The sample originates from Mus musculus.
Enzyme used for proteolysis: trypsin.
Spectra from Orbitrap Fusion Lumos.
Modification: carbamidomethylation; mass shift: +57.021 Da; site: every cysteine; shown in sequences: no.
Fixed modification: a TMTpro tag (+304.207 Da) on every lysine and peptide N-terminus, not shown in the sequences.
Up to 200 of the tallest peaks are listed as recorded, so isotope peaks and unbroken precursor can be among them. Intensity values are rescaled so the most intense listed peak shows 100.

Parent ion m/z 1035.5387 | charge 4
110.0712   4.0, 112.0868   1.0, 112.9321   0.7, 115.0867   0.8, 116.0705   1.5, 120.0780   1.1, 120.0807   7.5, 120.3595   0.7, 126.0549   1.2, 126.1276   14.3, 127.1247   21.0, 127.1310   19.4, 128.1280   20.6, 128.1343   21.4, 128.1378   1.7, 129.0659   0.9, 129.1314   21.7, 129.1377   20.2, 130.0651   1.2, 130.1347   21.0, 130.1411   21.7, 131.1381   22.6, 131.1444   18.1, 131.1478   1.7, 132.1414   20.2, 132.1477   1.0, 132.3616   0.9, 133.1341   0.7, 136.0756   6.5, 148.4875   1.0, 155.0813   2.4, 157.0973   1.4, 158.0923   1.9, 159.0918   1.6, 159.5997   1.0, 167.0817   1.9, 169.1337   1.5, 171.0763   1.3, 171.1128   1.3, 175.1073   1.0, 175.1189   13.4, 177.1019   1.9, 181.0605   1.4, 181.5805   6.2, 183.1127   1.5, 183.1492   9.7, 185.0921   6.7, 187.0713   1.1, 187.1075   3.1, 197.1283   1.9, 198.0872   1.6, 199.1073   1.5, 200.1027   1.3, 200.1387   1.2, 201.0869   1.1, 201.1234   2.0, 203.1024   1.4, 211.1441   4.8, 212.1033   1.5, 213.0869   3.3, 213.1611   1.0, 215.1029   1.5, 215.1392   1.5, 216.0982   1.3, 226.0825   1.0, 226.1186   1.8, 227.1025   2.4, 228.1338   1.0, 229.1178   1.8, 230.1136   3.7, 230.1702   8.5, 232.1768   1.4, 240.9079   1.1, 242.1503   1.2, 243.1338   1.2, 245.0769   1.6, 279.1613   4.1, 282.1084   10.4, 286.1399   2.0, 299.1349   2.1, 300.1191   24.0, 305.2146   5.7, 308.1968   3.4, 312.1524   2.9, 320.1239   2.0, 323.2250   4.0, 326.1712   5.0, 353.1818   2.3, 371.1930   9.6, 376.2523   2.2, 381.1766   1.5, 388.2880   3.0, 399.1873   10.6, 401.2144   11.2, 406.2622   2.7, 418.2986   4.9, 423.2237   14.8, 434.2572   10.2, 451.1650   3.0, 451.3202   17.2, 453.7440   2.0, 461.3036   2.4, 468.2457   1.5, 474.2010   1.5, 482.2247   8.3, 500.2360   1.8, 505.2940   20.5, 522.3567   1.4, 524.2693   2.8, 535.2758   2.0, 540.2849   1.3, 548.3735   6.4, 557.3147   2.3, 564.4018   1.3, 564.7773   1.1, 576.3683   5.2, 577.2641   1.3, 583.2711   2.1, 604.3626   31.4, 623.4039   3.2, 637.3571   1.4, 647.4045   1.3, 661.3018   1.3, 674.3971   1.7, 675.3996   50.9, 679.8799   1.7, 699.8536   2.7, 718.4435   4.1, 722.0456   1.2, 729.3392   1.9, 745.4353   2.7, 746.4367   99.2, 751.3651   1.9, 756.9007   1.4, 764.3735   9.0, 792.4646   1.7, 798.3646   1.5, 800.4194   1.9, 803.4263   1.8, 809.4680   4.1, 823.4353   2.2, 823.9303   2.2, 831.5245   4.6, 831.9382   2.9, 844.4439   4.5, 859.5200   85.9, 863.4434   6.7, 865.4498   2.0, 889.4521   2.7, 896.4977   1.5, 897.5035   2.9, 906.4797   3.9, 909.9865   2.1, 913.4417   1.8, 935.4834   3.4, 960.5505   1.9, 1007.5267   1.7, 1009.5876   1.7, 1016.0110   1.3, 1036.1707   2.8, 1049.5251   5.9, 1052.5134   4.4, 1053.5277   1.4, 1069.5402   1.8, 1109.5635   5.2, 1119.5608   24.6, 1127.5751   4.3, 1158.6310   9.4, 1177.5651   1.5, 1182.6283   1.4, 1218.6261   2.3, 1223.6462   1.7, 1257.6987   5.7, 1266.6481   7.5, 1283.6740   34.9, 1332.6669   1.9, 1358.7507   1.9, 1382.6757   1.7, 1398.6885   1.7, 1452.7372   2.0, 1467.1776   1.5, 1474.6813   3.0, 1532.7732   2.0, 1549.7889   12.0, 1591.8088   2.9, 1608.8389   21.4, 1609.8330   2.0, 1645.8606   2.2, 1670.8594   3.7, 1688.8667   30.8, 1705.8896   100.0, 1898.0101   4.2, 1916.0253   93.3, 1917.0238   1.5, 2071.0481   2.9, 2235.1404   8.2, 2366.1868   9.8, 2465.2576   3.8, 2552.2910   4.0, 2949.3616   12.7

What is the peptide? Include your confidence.
1) EAVAALPSDVTTQSVMGFDPLPPLDTIYSYVRPER - secure, 99%

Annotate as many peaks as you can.
y(1) (175.1189), y(3) (401.2144), y(4) (557.3147), y(4)++ (279.1613), y(7) (906.4797), y(7)++ (453.7440), y(8) (1069.5402), y(8)++ (535.2758), y(9) (1182.6283), y(10) (1283.6740), y(11) (1398.6885), y(11)++ (699.8536), y(13) (1608.8389), y(14) (1705.8896), y(15)++ (909.9865), y(16) (1916.0253), y(19) (2235.1404), y(20) (2366.1868), y(21) (2465.2576), y(22) (2552.2910), b(1) (434.2572), b(2) (505.2940), b(3) (604.3626), b(4) (675.3996), b(5) (746.4367), b(6) (859.5200), b(9) (1158.6310), b(10) (1257.6987), b(11) (1358.7507), y(1)-NH3 (158.0923), y(4)-NH3 (540.2849), y(7)-NH3 (889.4521), y(8)-NH3 (1052.5134), y(10)-NH3 (1266.6481), y(13)-NH3 (1591.8088), y(14)-NH3 (1688.8667), y(14)-H2O++ (844.4439), y(16)-H2O (1898.0101), y(17)-NH3++ (1007.5267), y(19)-NH3++ (1109.5635), y(24)-NH3++ (1382.6757), a(1) (406.2622), a(3) (576.3683), a(4) (647.4045), a(5) (718.4435), a(6) (831.5245), internal-PS-CO (157.0973), internal-PS-H2O (167.0817), internal-AV (171.1128), internal-TT-CO (175.1073), internal-VT-H2O (183.1127), internal-LP-CO (183.1492), internal-PS (185.0921), internal-SV (187.1075), internal-TI-H2O (197.1283), internal-QS-H2O (198.0872), internal-PE-CO (199.1073), internal-VT (201.1234), internal-TT (203.1024), internal-LP (211.1441), internal-TQ-H2O (212.1033), internal-DP (213.0869), internal-DV (215.1029), internal-TI (215.1392), internal-QS (216.0982), internal-PE (227.1025), internal-LD (229.1178), internal-TQ (230.1136), internal-AVA (242.1503), internal-PSD-H2O (282.1084), internal-PSD (300.1191), internal-PLP (308.1968), internal-GFD (320.1239), internal-DPL (326.1712), internal-PSDV (399.1873), internal-DPLP (423.2237), internal-MGFD (451.1650), internal-PSDVT (500.2360), internal-PPLDT (524.2693), internal-PPLDTI (637.3571), imm R-NH3 (112.0868), imm F (120.0807), imm Y (136.0756), intact tag (305.2146), reporter (126.1276), reporter (127.1247), reporter (127.1310), reporter (128.1280), reporter (128.1343), reporter (128.1378), reporter (129.1314), reporter (129.1377), reporter (130.1347), reporter (130.1411), reporter (131.1381), reporter (131.1444), reporter (131.1478), reporter (132.1414), reporter (132.1477), y(13) 13C (1609.8330), y(16) 13C (1917.0238)
Further peaks fit a co-eluting peptide: AEGSDVANAVLDGADCIMLSGETAK (3+, m/z 1034.86): y(1) (451.3202), y(2) (522.3567), y(3) (623.4039), b(5) (764.3735), y(5) (809.4680), b(6) (863.4434), y(6) (896.4977), y(7) (1009.5876), b(9) (1119.5608), b(10) (1218.6261)